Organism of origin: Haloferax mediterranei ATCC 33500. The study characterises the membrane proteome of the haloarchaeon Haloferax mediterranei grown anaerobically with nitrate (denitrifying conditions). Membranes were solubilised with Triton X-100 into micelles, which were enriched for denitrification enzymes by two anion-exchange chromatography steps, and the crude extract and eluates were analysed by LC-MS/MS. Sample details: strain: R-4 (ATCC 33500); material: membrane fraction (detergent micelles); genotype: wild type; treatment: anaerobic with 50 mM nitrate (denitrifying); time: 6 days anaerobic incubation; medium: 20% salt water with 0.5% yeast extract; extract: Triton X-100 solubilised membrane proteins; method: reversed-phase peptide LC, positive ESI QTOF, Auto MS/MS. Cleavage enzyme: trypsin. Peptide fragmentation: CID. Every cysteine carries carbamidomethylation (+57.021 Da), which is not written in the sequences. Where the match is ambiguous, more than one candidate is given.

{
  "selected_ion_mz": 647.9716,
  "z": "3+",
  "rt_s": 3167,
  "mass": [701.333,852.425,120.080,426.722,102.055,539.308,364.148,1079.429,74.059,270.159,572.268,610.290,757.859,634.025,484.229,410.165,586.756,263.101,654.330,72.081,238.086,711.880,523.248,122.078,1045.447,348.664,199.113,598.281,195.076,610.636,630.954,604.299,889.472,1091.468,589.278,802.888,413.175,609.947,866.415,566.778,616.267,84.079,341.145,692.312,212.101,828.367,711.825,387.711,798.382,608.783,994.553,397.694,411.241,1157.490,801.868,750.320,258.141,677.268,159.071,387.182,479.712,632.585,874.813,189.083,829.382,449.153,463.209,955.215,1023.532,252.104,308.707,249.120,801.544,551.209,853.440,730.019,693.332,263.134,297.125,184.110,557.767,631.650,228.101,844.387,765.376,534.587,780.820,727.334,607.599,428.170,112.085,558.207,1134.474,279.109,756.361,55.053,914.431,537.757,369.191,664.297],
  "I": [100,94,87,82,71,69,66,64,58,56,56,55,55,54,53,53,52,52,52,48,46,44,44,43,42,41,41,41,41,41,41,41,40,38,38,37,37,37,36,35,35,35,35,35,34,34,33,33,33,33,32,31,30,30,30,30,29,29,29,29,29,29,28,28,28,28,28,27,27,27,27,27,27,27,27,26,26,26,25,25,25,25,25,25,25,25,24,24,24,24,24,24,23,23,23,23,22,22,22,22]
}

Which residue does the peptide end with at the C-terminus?
Arginine (R)

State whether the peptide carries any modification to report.
No modification to report.

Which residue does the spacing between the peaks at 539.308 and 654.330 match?
The interval measures 115.022 and matches aspartate (D), residue mass 115.027.

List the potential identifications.
#1 NPESIGETFDPTDGAVHR	99%

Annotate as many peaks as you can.
  72.081 imm. V
  74.059 imm. T
  102.055 imm. E
  112.085 imm. R-NH3
  120.080 imm. F
  184.110 a2
  195.076 b2-NH3
  212.101 b2
  270.159 y5²⁺
  341.145 b3
  364.148 int. TFD
  369.191 y7-H2O²⁺
  410.165 b4-H2O
  411.241 y3
  426.722 y8²⁺
  428.170 b4
  484.229 y9²⁺
  523.248 b5-H2O
  534.587 y15³⁺
  539.308 y5
  557.767 y10²⁺
  598.281 b6
  654.330 y6
  664.297 y12-NH3²⁺
  692.312 y13-H2O²⁺
  701.333 y13²⁺
  727.334 b7
  757.859 y14²⁺
  828.367 b8
  852.425 y8
  914.431 y17²⁺